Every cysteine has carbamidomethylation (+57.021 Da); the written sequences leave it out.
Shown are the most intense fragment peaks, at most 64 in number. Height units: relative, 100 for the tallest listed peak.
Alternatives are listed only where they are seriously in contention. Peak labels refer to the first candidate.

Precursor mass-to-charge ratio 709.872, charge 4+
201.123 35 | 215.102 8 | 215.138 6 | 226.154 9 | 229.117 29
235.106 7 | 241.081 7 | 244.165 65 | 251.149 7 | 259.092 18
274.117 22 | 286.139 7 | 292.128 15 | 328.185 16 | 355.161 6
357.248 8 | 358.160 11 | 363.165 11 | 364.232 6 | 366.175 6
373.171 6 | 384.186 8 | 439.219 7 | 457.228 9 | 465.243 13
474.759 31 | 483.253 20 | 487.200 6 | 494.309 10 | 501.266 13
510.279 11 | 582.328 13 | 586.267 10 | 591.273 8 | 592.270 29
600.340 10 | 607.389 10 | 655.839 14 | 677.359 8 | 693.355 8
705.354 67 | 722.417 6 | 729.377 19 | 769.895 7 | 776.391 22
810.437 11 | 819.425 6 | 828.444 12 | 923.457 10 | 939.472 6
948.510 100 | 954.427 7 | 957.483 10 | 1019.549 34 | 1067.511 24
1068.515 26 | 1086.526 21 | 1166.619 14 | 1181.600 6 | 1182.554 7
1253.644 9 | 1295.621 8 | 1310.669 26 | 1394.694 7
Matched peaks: 201.123 -> internal-TV; 215.102 -> internal-VD; 226.154 -> y2-H2O; 229.117 -> internal-VE; 235.106 -> internal-SF; 241.081 -> internal-EE-H2O; 244.165 -> y2; 251.149 -> internal-IH; 259.092 -> internal-EE; 274.117 -> internal-GSF-H2O; 286.139 -> internal-DIG; 292.128 -> internal-GSF; 328.185 -> internal-VVE; 357.248 -> y3; 358.160 -> internal-EVE; 363.165 -> internal-GSFA; 364.232 -> internal-IHI; 366.175 -> internal-DIH; 373.171 -> internal-DIGS; 384.186 -> b5-H2O; 457.228 -> internal-VEVE; 474.759 -> y8++; 483.253 -> b6-H2O; 487.200 -> internal-EVEE; 494.309 -> y4; 501.266 -> b6; 510.279 -> y9++; 582.328 -> b7-H2O; 592.270 -> internal-PEDIH; 600.340 -> b7; 607.389 -> y5; 655.839 -> y12++; 705.354 -> internal-PEDIHI; 722.417 -> y6; 729.377 -> b8; 769.895 -> y14++; 810.437 -> b9-H2O; 819.425 -> y15++; 828.444 -> b9; 939.472 -> b10-H2O; 948.510 -> y8; 957.483 -> b10; 1019.549 -> y9; 1068.515 -> b11-H2O; 1086.526 -> b11; 1166.619 -> y10; 1181.600 -> b12-H2O; 1253.644 -> y11; 1310.669 -> y12
Top candidate: AAGTTVVEVEEIVDIGSFAPEDIHIPK
ID confidence: very strong, 99%
Runners-up: none close
Modified residues: none
Elemental formula: C127H202N30O43
Calculated monoisotopic mass: 2835.4542 Da
Share of listed intensity explained: 85%
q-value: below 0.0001
Source protein: Succinyl-CoA:3-ketoacid coenzyme A transferase 1, mitochondrial (Oxct1, Q9D0K2)
Neutral mass: 2835.459 Da
Residues the ladder does not order: A1-V6, D14-I15, P20-E21, P26-K27

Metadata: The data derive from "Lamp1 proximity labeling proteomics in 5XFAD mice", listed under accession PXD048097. Sample from Mus musculus. Proteolytic enzyme: trypsin. Acquisition: HCD on Q Exactive.